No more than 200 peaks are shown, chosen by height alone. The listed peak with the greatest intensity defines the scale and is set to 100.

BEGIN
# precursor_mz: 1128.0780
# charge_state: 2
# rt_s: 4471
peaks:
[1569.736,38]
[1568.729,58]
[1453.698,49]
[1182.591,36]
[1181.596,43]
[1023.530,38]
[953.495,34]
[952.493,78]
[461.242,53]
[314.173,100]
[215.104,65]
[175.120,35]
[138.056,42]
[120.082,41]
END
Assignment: DVVFLIDGSQSAAPEFQYIR - good
Mods: none
Molecular formula: C103H155N25O32
Precursor mass error: +6.4 ppm
Intensity explained: 87%
Backbone bonds with an ion: 8 of 19
Neutral mass: 2254.141 Da
Peak annotations:
120.082: imm(F)
175.120: y1
215.104: b2
314.173: b3
461.242: b4
952.493: y7
953.495: y7 isotope
1023.530: y8
1181.596: y10
1182.591: y10 isotope
1568.729: y14
1569.736: y14 isotope

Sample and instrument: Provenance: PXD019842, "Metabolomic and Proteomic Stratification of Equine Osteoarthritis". Derived from Equus caballus. Recorded for this sample: material: synovial fluid; extract: ProteoMiner depleted. The peptides result from digestion with trypsin. MS instrument: Q Exactive.